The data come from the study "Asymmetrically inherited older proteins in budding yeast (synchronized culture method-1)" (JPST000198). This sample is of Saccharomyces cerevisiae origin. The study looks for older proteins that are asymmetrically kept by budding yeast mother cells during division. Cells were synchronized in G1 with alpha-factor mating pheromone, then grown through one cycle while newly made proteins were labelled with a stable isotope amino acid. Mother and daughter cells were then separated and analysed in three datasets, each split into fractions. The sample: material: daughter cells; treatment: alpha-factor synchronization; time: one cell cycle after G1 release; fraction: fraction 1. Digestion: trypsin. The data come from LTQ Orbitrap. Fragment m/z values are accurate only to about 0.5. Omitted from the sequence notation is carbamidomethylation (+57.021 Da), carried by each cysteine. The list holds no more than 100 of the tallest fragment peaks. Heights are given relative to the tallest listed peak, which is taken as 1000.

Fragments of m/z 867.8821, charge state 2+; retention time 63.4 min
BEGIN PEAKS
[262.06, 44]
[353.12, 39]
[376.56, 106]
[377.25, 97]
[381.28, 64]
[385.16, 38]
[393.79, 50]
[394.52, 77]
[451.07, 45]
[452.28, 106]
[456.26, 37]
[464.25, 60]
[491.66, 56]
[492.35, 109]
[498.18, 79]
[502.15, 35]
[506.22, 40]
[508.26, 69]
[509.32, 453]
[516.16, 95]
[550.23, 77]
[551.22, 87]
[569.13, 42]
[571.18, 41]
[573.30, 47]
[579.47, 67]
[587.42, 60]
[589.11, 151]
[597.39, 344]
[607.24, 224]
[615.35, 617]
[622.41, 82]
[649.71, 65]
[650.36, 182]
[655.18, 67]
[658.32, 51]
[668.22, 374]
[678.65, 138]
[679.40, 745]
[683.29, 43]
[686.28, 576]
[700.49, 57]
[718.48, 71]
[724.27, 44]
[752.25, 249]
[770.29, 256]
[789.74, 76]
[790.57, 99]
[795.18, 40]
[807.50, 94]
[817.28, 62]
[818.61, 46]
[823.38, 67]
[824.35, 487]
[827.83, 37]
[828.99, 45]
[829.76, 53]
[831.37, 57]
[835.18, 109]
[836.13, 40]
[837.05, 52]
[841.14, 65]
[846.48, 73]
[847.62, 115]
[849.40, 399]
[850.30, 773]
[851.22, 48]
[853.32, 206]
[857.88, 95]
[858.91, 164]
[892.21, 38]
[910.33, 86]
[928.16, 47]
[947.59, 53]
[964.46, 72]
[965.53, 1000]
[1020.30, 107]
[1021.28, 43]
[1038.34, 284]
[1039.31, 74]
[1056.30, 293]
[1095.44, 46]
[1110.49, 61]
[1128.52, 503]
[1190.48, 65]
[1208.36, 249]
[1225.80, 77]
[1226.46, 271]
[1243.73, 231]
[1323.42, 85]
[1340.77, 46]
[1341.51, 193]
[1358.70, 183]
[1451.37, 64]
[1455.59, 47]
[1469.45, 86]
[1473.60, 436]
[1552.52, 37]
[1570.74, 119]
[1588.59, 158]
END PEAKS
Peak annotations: 509.32 (y(4)), 622.41 (y(5) +I), 679.40 (y(6) +G), 807.50 (y(7) +Q), 965.53 (y(9) +TG), 1128.52 (y(10) +Y), 1243.73 (y(11) +D), 1358.70 (y(12) +D), 1473.60 (y(13) +D), 262.06 (b(2) +TC), 607.24 (b(5) +DDD), 770.29 (b(6) +Y), 928.16 (b(8) +TG), 1056.30 (b(9) +Q), 1226.46 (b(11) +GI), 1341.51 (b(12) +D), 1469.45 (b(13) +Q), 846.48 (y(8)-H2O), 947.59 (y(9)-H2O), 1455.59 (y(13)-H2O), 589.11 (b(5)-H2O), 752.25 (b(6)-H2O), 853.32 (b(7)-H2O), 910.33 (b(8)-H2O), 1038.34 (b(9)-H2O), 1095.44 (b(10)-H2O), 1208.36 (b(11)-H2O), 1323.42 (b(12)-H2O), 464.25 (a(4)), 377.25 (y(3)-NH3 or b(3)), 492.35 (y(4)-NH3 or b(4)), 858.91 (p-H2O++)
Putative IDs: {"TCDDDYTGQGIDQLK(+6.02)": "confident, 99%"}
Mods: a heavy SILAC label on K15 | Precursor mass error: -0.8 ppm | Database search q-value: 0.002 | Neutral mass: 1733.750 Da | Order taken from the database: T1-C2, T7-G8, L14-K15